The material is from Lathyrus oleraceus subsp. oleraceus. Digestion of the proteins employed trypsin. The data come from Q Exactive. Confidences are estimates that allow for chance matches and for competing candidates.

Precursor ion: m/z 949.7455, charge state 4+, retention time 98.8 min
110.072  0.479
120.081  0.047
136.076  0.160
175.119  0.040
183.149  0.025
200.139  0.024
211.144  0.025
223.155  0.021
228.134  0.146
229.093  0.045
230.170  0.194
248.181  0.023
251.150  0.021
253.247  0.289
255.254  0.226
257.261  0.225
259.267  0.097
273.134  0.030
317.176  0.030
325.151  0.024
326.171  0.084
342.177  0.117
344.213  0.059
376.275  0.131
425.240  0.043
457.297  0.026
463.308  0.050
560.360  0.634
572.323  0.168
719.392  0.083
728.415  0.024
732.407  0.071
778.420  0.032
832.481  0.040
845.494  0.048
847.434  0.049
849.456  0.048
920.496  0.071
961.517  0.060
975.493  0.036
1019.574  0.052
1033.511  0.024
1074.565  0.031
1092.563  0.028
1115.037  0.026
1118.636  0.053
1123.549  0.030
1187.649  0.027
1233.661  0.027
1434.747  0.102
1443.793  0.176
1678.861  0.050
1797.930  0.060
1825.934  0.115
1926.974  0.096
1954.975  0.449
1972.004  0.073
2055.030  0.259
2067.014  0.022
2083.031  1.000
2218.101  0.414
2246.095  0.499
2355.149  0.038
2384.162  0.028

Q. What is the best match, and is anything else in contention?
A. [TMT6plex]-NLDFLEMWRPFFEQYHLIIVQDGDPSK[TMT6plex] (0.99)

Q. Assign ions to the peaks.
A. {"2083.031": "b14", "560.360": "y3", "2246.095": "b15", "110.072": "immonium H", "1954.975": "b13", "2218.101": "a15", "2055.030": "a14", "230.170": "cleaved tag", "572.323": "b3", "136.076": "immonium Y", "228.134": "internal VQ", "376.275": "y1", "1825.934": "b12", "1434.747": "b9", "1926.974": "a13", "719.392": "b4", "732.407": "y5", "961.517": "b6", "1797.930": "a12", "344.213": "b1", "1678.861": "b11", "463.308": "y2", "847.434": "y6", "120.081": "immonium F", "832.481": "b5", "975.493": "y7", "1074.565": "y8", "1123.549": "b15^2", "1092.563": "b7", "1187.649": "y9", "457.297": "b2", "1115.037": "b15-NH3^2", "1033.511": "b14-NH3^2", "200.139": "internal VQ-CO", "251.150": "internal HL", "223.155": "y2-H2O^2"}

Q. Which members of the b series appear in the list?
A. b1, b2, b3, b4, b5, b6, b7, b9, b11, b12, b13, b14 and b15.

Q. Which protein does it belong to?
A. Probable UDP-arabinopyranose mutase 1 (UPTG, O04300, Pisum sativum), residues 24 to 50.

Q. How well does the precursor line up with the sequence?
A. The deviation from the calculated m/z of 949.7457 is -0.2 ppm.